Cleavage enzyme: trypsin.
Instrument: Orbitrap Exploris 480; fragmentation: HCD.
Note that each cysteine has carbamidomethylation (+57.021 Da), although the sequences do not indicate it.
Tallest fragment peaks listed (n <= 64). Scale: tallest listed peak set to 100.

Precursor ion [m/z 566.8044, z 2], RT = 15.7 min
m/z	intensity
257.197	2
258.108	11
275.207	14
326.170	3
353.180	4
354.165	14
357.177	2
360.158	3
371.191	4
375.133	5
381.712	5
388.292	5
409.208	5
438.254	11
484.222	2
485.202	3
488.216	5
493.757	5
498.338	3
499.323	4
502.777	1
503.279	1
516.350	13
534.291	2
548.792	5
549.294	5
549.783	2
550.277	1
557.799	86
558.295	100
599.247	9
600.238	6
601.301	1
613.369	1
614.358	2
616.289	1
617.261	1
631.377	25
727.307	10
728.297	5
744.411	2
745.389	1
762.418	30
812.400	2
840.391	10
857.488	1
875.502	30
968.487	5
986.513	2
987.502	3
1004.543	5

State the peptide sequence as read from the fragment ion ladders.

Given a precursor m/z of 566.8044 and a charge of 2+, the neutral mass equals 1131.594 Da.

y series | from C-terminus | start H2O + H+ (19.018):
y2 275.207: +256.189 = tentatively K + K
y3 388.292: +113.085 = L/I
y4 516.350: +128.058 = Q
y5 631.377: +115.027 = D
y6 762.418: +131.041 = M
y7 875.502: +113.084 = L/I
y8 1004.543: +129.041 = E
Difference between MH+ and the last y ion: 128.06 = Q

b ions in order from the N-terminus, measured from a proton (1.007):
b2 258.108: +257.101 = a gap that may be A + W, or C(+57.02) + P, or E + Q (this step gives no order)
b3 371.191: +113.083 = L/I
b5 617.261: +246.070 = a gap that may be D + M (this step gives no order)

From these steps alone: QELMDQL[256.189 Da]. Leu and Ile weigh the same, so both are written L.

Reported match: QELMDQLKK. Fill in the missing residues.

The gap of 256.189 is KK, calculated 256.190.
Calculated mass 1131.596 Da; observed 1131.594 Da.

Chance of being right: 99%
Assignments: y2 +KK (275.207), y3 +L (388.292), y4 +Q (516.350), y5 +D (631.377), y6 +M (762.418), y6^2+ (381.712), y7 +L (875.502), y7^2+ (438.254), y8 +E (1004.543), y8^2+ (502.777), b2 +QE (258.108), b3 +L (371.191), b5 +MD (617.261), b8^2+ +QLK (493.757), y2-H2O (257.197), y4-H2O (498.338), y4-NH3 (499.323), y5-H2O (613.369), y6-H2O (744.411), y6-NH3 (745.389), y7-H2O (857.488), b3-H2O (353.180), b3-NH3 (354.165), b4-H2O (484.222), b4-NH3 (485.202), b5-H2O (599.247), b5-NH3 (600.238), b6-H2O (727.307), b6-NH3 (728.297), b7-H2O (840.391), b8-H2O (968.487), precursor-H2O^2+ (557.799), precursor-NH3^2+ (558.295), internal DQL (357.177), internal LMD (360.158), internal MDQ (375.133), internal LMDQ (488.216)